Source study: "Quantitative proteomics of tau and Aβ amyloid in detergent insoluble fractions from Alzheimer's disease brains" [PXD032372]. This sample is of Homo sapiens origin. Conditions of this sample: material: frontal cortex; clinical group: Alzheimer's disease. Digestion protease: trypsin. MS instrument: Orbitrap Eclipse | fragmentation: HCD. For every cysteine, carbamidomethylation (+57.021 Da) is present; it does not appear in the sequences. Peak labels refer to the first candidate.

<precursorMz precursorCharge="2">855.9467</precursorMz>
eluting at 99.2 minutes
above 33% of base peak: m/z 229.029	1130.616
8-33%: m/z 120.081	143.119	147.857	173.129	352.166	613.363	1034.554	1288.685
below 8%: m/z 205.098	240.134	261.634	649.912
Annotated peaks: 613.363 y5, 1130.616 y10, 1288.685 y12 +GT, 205.098 b2 +FG, 352.166 b3 +F, 120.081 imm F
Best hit: FGFAGTPGYLSPEVLR
Match confidence: highly likely
Calculated monoisotopic mass: 1709.8777 Da
Share of listed intensity explained: 59%
Cleavages seen: 5 of 15